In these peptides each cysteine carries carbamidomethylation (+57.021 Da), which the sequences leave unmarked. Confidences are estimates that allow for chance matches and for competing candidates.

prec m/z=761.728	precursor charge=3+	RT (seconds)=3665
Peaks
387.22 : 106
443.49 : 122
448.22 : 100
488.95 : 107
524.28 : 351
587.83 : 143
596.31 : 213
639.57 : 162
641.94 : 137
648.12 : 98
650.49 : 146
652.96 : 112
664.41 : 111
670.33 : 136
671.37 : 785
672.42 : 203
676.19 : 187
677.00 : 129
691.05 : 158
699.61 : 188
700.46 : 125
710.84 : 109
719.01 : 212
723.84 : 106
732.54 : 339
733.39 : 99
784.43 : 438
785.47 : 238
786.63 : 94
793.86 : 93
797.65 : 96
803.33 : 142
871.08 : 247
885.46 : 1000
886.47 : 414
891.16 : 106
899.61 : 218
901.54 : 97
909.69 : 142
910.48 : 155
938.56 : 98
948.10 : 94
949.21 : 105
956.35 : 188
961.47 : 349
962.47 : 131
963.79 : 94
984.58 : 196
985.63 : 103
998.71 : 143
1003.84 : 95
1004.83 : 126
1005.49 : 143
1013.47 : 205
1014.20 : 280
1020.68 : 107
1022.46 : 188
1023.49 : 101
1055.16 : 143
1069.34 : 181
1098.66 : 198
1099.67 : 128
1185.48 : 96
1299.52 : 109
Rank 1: AWNNGHQTLYNVTLFHVIR
Confidence: 0.99
Formula: C105H155N31O27; Calculated monoisotopic mass: 2282.1709 Da; Matched intensity: 51%; Bonds covered: 13 of 18; Measured neutral mass: 2282.162 Da; Peptide ends: one end was not made by the enzyme; Residues the ladder does not order: A1-W2, H6-L9
Marked peaks:
387.22 y3
443.49 y7²⁺
524.28 y4
650.49 b11²⁺
671.37 y5
672.42 y5 M+1
784.43 y6
785.47 y6 M+1
871.08 y14²⁺
885.46 y7
886.47 y7 M+1
899.61 y15²⁺
949.21 b16²⁺
984.58 y8
985.63 y8 M+1
998.71 b17²⁺
1013.47 y17²⁺
1022.46 b9
1023.49 b9 M+1
1055.16 b18²⁺
1098.66 y9
1099.67 y9 M+1
1185.48 b10
1299.52 b11

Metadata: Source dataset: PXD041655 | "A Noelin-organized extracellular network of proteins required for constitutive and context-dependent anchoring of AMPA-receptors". Species listed for the study: Mus musculus and Rattus norvegicus. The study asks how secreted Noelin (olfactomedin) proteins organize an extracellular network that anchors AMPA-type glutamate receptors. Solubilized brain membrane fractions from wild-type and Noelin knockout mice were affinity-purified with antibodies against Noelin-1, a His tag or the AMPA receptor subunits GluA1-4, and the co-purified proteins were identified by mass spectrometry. Proteolysis was carried out with trypsin. Fragmented by CID. Fragment m/z values are accurate only to about 0.5.